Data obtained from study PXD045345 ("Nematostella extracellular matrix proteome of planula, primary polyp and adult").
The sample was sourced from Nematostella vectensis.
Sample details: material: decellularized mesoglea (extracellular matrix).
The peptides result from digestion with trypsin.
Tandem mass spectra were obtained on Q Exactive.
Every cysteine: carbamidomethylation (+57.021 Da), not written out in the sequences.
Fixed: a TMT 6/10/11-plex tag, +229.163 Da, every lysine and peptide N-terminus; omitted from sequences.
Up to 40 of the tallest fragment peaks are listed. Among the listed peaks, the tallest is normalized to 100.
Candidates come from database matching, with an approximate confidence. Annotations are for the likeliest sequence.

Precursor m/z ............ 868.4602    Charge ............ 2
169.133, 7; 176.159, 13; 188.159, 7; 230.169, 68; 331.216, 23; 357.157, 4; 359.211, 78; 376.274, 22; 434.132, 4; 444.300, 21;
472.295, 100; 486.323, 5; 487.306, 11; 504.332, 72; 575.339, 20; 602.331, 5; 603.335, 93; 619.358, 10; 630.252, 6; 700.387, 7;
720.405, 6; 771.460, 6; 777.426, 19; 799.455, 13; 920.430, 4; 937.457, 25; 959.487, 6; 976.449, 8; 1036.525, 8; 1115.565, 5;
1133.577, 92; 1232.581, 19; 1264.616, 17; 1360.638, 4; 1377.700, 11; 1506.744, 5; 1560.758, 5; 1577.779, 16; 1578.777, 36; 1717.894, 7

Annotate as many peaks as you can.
{"y1": 376.274, "y2": 504.332, "y3": 619.358, "y4": 720.405, "y5": 777.426, "y6": 937.457, "y7": 1036.525, "y8": 1133.577, "y9": 1264.616, "y10": 1377.700, "b1": 359.211, "b2": 472.295, "b3": 603.335, "b4": 700.387, "b5": 799.455, "b6": 959.487, "b9": 1232.581, "b10": 1360.638, "y2-H2O": 486.323, "y2-NH3": 487.306, "y3-NH3": 602.331, "y6-NH3": 920.430, "y8-H2O": 1115.565, "a1": 331.216, "a2": 444.300, "a3": 575.339, "a5": 771.460, "int. PVC": 357.157, "int. CGTD": 434.132, "int. PVCGTD": 630.252, "tag ion": 230.169}

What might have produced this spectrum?
ELMPVCGTDQK (near certain, 99%)

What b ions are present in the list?
b1, b2, b3, b4, b5, b6, b9 and b10.

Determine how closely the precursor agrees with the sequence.
The calculated value is m/z 868.4598, and the resulting error is +0.5 ppm.